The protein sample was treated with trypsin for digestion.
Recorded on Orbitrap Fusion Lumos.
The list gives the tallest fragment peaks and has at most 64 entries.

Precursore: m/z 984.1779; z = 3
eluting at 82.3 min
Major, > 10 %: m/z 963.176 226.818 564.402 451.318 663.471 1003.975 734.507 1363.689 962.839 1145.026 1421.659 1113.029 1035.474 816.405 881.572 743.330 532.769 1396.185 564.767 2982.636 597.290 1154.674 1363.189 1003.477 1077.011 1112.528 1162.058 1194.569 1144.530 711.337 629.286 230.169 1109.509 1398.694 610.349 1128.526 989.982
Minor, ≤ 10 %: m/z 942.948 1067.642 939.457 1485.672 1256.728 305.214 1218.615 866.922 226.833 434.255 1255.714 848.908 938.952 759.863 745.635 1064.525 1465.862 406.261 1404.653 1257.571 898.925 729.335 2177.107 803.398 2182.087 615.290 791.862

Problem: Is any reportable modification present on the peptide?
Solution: Yes, it carries a TMTpro tag on the N-terminus, oxidation on M2 and a TMTpro tag on K20.

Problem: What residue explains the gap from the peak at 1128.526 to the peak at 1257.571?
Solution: Observed 129.045, residue mass 129.043, matched to glutamate (E).

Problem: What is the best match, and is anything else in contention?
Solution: [TMTpro]-EM[Oxidation]FREDEPMPLTSGEFAVLK[TMTpro] [very strong]

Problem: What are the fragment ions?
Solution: 305.214 [tag ion], 406.261 [a1], 434.255 [b1], 451.318 [y1], 564.402 [y2], 564.767 [b6++], 629.286 [b7++], 663.471 [y3], 734.507 [y4], 743.330 [b9++], 791.862 [b10++], 881.572 [y5], 898.925 [b12++], 962.839 [precursor-CH4SO+++], 1035.474 [b15++], 1064.525 [b6-CH4SO], 1067.642 [y7], 1128.526 [b6], 1144.530 [b17++], 1145.026 [b17++ 13C], 1154.674 [y8], 1255.714 [y9], 1256.728 [y9 13C], 1257.571 [b7], 1421.659 [b9-CH4SO], 1465.862 [y11], 1485.672 [b9]

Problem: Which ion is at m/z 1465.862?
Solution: Peak at m/z 1465.862, assigned y11: the last 11 residues (PLTSGEFAVLK), charge 1+.

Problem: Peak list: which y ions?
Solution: y1, y2, y3, y4, y5, y7, y8, y9 and y11.